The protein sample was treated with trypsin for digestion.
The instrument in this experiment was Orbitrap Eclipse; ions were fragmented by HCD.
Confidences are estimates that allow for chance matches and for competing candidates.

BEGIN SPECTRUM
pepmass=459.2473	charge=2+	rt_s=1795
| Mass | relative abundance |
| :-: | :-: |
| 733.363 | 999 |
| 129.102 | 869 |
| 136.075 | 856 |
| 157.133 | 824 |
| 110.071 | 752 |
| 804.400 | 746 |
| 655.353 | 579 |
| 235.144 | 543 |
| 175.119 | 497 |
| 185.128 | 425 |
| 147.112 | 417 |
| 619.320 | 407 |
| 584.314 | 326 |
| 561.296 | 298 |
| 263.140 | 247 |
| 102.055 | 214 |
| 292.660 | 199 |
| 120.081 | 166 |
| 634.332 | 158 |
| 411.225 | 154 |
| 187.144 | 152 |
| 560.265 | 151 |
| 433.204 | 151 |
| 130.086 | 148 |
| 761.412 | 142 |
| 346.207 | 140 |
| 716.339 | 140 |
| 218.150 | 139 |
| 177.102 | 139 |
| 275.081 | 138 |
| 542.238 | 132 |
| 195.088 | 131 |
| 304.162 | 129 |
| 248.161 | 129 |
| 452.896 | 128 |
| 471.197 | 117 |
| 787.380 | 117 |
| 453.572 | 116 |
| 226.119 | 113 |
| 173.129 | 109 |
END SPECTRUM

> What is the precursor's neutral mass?
Evaluating 2 × (m/z − 1.00728) gives 916.480 Da.

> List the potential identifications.
- LANC(cam)LQAK, probability 99%

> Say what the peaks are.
{"147.11": "y1", "218.15": "y2", "346.21": "y3", "619.32": "y5", "733.36": "y6", "804.40": "y7", "185.13": "b2", "129.10": "y1-H2O", "130.09": "y1-NH3", "716.34": "y6-NH3", "787.38": "y7-NH3", "157.13": "a2"}

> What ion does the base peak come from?
Ion: y6. m/z: 733.363. Corresponds to the last 6 residues (NCLQAK), charge 1+.

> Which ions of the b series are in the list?
b2.

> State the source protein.
Aldehyde dehydrogenase family 16 member A1 (Aldh16a1, G3I000), residues 68 to 75.